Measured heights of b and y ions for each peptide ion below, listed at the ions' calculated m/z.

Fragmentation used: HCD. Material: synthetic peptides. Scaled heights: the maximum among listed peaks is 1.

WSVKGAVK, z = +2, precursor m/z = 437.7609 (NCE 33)
147.113   0.88 y(1)+ / 246.181   0.16 y(2)+ / 274.119   0.21 b(2)+ / 301.205   0.03 y(6)++ / 315.174   0.04 b(6)++ /
317.218   0.06 y(3)+ / 344.721   0.18 y(7)++ / 373.187   0.02 b(3)+ / 374.240   0.48 y(4)+ / 502.335   0.34 y(5)+ /
558.303   0.02 b(5)+ / 601.403   0.45 y(6)+ / 629.341   0.17 b(6)+ / 688.435   1.00 y(7)+ / 728.409   0.12 b(7)+

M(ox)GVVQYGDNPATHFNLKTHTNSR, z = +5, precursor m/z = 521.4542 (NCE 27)
205.064   0.06 b(2)+ / 304.133   0.38 b(3)+ / 358.178   0.06 y(6)++ / 376.194   0.04 y(3)+ / 403.201   0.28 b(4)+ /
477.242   0.06 y(4)+ / 485.920   0.07 y(12)+++ / 509.599   0.13 y(13)+++ / 531.260   0.38 b(5)+ / 541.950   1.00 y(14)+++ /
579.964   0.28 y(15)+++ / 609.323   0.07 y(10)++ / 614.300   0.05 y(5)+ / 618.306   0.20 y(16)+++ / 637.314   0.69 y(17)+++ /
677.852   0.10 y(11)++ / 691.668   0.30 y(18)+++ / 715.348   0.08 y(6)+ / 728.376   0.12 y(12)++ / 763.895   0.07 y(13)++ /
812.421   0.22 y(14)++

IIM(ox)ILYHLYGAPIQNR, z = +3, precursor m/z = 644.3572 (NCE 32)
175.119   0.03 y(1)+ / 227.175   0.29 b(2)+ / 289.162   0.02 y(2)+ / 314.182   0.21 y(5)++ / 374.211   0.43 b(3)+ /
417.220   0.13 y(3)+ / 450.754   0.12 b(7)++ / 487.295   0.03 b(4)+ / 530.305   0.09 y(4)+ / 584.815   0.31 y(10)++ /
627.357   0.71 y(5)+ / 666.346   0.19 y(11)++ / 698.394   0.12 y(6)+ / 722.888   0.20 y(12)++ / 755.416   0.76 y(7)+ /
779.430   0.40 y(13)++ / 852.948   1.00 y(14)++ / 900.501   0.08 b(7)+ / 909.490   0.17 y(15)++ / 918.479   0.97 y(8)+ /
1013.585   0.03 b(8)+ / 1031.563   0.60 y(9)+ / 1168.622   0.34 y(10)+ / 1331.686   0.17 y(11)+ / 1444.770   0.05 y(12)+

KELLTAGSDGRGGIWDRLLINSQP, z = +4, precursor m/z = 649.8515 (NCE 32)
116.071   1.00 y(1)+ / 244.129   0.03 y(2)+ / 258.145   0.09 b(2)+ / 371.229   0.10 b(3)+ / 484.313   0.10 b(4)+ /
528.296   0.02 y(9)++ / 585.361   0.02 b(5)+ / 593.315   0.02 b(12)++ / 642.678   0.04 b(18)+++ / 656.398   0.04 b(6)+ /
671.372   0.04 y(6)+ / 678.367   0.04 b(14)++ / 680.373   0.22 b(19)+++ / 706.388   0.04 y(12)++ / 718.067   0.23 b(20)+++ /
756.082   0.27 b(21)+++ / 771.407   0.03 b(15)++ / 780.420   0.03 y(22)+++ / 785.092   0.17 b(22)+++ / 812.950   0.02 y(14)++ /
823.435   0.03 y(23)+++ / 827.778   0.08 b(23)+++ / 828.921   0.03 b(16)++ / 841.460   0.04 y(15)++ / 915.478   0.06 b(9)+ /
1057.043   0.05 y(20)++ / 1113.585   0.04 y(21)++ / 1177.135   0.06 b(22)++

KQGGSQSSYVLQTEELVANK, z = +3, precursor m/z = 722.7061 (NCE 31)
147.113   0.22 y(1)+ / 257.161   0.03 b(2)+ / 261.156   0.34 y(2)+ / 332.193   0.70 y(3)+ / 380.683   0.03 b(8)++ /
431.261   0.43 y(4)+ / 458.236   0.05 b(5)+ / 462.215   0.09 b(9)++ / 511.749   0.10 b(10)++ / 516.272   0.03 y(9)++ /
544.345   0.16 y(5)+ / 568.291   0.07 b(11)++ / 586.294   0.14 b(6)+ / 673.388   0.26 y(6)+ / 682.844   0.04 b(13)++ /
760.358   0.41 b(8)+ / 802.430   0.35 y(7)+ / 811.886   0.07 b(15)++ / 868.429   0.03 b(16)++ / 903.478   0.89 y(8)+ /
923.422   1.00 b(9)+ / 1022.490   0.96 b(10)+ / 1031.537   0.49 y(9)+ / 1135.574   0.29 b(11)+ / 1144.621   0.33 y(10)+ /
1243.689   0.08 y(11)+ / 1263.633   0.08 b(12)+

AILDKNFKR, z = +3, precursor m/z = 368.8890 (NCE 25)
175.119   0.04 y(1)+ / 185.128   0.08 b(2)+ / 225.645   0.01 y(3)++ / 282.666   0.01 y(4)++ / 298.213   0.01 b(3)+ /
303.214   0.01 y(2)+ / 346.714   0.20 y(5)++ / 404.227   0.24 y(6)++ / 413.239   0.01 b(4)+ / 450.282   0.03 y(3)+ /
460.769   1.00 y(7)++ / 517.311   0.09 y(8)++ / 564.325   0.09 y(4)+ / 655.377   0.01 b(6)+ / 692.420   0.04 y(5)+ /
807.447   0.04 y(6)+ / 920.531   0.01 y(7)+

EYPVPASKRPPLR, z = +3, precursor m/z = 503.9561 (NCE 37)
175.119   0.21 y(1)+ / 293.113   0.02 b(2)+ / 427.272   0.02 y(7)++ / 462.791   0.05 y(8)++ / 482.309   0.09 y(4)+ /
511.317   1.00 y(9)++ / 560.851   0.11 y(10)++ / 609.378   0.38 y(11)++ / 924.574   0.01 y(8)+ / 1021.627   0.04 y(9)+

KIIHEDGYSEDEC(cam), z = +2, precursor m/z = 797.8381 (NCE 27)
179.048   1.00 y(1)+ / 242.186   0.04 b(2)+ / 308.091   0.17 y(2)+ / 355.270   0.15 b(3)+ / 423.118   0.14 y(3)+ /
478.745   0.02 b(8)++ / 492.329   0.18 b(4)+ / 522.261   0.06 b(9)++ / 552.161   0.04 y(4)+ / 586.783   0.07 b(10)++ /
621.372   0.11 b(5)+ / 639.193   0.12 y(5)+ / 644.296   0.55 b(11)++ / 708.818   0.52 b(12)++ / 736.399   0.15 b(6)+ /
793.420   0.06 b(7)+ / 802.256   0.02 y(6)+ / 859.277   0.04 y(7)+ / 956.484   0.32 b(8)+ / 974.304   0.03 y(8)+ /
1043.516   0.13 b(9)+ / 1103.347   0.04 y(9)+ / 1172.558   0.23 b(10)+ / 1240.406   0.13 y(10)+ / 1287.585   0.30 b(11)+ /
1353.490   0.05 y(11)+ / 1416.628   0.36 b(12)+ / 1466.574   0.02 y(12)+

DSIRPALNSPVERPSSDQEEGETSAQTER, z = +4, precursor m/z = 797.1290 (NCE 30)
175.119   0.27 y(1)+ / 203.066   0.22 b(2)+ / 267.138   0.05 y(4)++ / 285.156   0.09 b(5)++ / 396.696   0.15 y(7)++ /
405.209   0.32 y(3)+ / 477.754   0.26 b(9)++ / 533.268   0.50 y(4)+ / 604.305   0.78 y(5)+ / 691.337   1.00 y(6)+ /
792.385   0.98 y(7)+ / 810.429   0.08 b(15)++ / 832.393   0.26 b(23)+++ / 853.945   0.10 b(16)++ / 911.458   0.55 b(17)++ /
921.427   0.21 y(8)+ / 954.500   0.45 b(9)+ / 961.451   0.14 b(27)+++ / 975.487   0.38 b(18)++ / 978.449   0.69 y(9)+ /
995.150   0.20 y(27)+++ / 1040.009   0.80 b(19)++ / 1104.530   0.43 b(20)++ / 1107.491   0.25 y(10)+ / 1116.504   0.14 y(20)++ /
1133.041   0.28 b(21)++ / 1197.562   0.35 b(22)++